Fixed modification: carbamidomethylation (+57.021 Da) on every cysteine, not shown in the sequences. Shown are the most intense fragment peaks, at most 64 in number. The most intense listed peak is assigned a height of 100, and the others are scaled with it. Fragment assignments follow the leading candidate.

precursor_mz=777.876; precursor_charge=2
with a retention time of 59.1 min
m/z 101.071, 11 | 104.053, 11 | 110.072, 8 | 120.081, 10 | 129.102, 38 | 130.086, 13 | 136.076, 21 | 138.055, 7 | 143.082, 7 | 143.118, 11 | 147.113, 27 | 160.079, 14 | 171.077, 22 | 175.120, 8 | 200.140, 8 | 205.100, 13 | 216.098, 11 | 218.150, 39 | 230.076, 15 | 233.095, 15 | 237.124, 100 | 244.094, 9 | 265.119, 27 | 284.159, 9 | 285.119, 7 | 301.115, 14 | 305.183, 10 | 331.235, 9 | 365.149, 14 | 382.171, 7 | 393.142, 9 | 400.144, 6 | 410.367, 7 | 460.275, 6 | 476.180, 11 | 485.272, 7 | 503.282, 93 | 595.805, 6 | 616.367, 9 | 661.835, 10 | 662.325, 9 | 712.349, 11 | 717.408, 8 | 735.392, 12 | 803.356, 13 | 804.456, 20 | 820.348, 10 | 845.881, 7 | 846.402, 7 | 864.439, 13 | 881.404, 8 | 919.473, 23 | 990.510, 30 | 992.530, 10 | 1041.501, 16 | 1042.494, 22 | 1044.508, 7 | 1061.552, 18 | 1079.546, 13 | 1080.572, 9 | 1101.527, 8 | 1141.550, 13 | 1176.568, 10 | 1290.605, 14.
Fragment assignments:
| m/z | ion |
|---|---|
| 147.113 | y1 +K |
| 218.150 | y2 +A |
| 331.235 | y3 +I |
| 460.275 | y4 +E |
| 735.392 | y6 +FQ |
| 864.439 | y7 +E |
| 992.530 | y8 +K |
| 661.835 | y11²⁺ +DQS |
| 712.349 | y12²⁺ +T |
| 233.095 | b2 +MT |
| 476.180 | b4 +DQ |
| 820.348 | b7 +SKE |
| 129.102 | y1-H2O |
| 130.086 | y1-NH3 |
| 200.140 | y2-H2O |
| 1061.552 | y9-H2O |
| 595.805 | y10-NH3²⁺ |
| 205.100 | a2 |
| 101.071 | immonium Q |
| 104.053 | immonium M |
| 120.081 | immonium F |
Peptide matches:
1) MTDQSKEFQEIAK (firm, 99%)
Molecular formula: C66H107N17O24S; Theoretical neutral mass: 1553.7396 Da; Share of listed intensity explained: 31%; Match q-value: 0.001; Source protein: Mammalian ependymin-related protein 1-like (DPMN_088273, A0A9D4KTU5); Neutral mass: 1553.737 Da

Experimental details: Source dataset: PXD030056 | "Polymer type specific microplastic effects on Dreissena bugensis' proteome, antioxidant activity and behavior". The analysed material came from Dreissena rostriformis bugensis. Sample conditions: material: digestive gland. Enzymatic digestion was performed using trypsin. Measurements were performed with Q Exactive HF-X as the instrument.